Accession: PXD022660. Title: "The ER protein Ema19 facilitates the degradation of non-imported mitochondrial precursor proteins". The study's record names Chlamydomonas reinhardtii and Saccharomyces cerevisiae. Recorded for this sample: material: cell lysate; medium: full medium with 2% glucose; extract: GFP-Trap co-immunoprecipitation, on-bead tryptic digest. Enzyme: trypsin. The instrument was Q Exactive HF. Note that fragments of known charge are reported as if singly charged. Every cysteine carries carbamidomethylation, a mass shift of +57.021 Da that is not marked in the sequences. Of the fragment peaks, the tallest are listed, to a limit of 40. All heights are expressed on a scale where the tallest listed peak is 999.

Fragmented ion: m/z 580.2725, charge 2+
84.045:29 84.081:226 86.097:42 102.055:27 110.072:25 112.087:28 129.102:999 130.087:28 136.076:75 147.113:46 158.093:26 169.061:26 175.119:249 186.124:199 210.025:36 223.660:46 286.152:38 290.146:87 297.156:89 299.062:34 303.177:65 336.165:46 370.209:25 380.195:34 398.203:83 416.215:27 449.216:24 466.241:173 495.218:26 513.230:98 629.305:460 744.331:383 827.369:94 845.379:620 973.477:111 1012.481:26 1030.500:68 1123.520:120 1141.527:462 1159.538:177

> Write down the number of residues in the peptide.
Its length is 9 residues.

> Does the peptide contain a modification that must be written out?
No, none.

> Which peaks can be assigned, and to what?
y(1) +R at 175.119 | y(2) +Q at 303.177 | y(3) +Y at 466.241 | y(4) +Y at 629.305 | y(5) +D at 744.331 | y(6) +T at 845.379 | y(7) +K at 973.477 | y(8) +G at 1030.500 | b(4) at 416.215 | y(1)-NH3 at 158.093 | y(2)-NH3 at 286.152 | y(3)-NH3 at 449.216 | y(6)-H2O at 827.369 | y(8)-H2O at 1012.481 | b(2)-H2O at 169.061 | b(3)-H2O at 297.156 | b(4)-H2O at 398.203 | b(5)-H2O at 513.230 | a(1) at 102.055 | precursor at 1159.538 | internal-GK at 186.124 | imm. E-H2O at 84.045 | imm. K-NH3 at 84.081 | imm. R-NH3 at 112.087 | imm. Y at 136.076

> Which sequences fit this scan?
EGKTDYYQR (firm)

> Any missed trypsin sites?
Yes: after K3 (1 in all).

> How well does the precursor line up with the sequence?
From the calculated m/z, 580.2726, an error of -0.1 ppm follows.

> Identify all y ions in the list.
y1, y2, y3, y4, y5, y6, y7 and y8.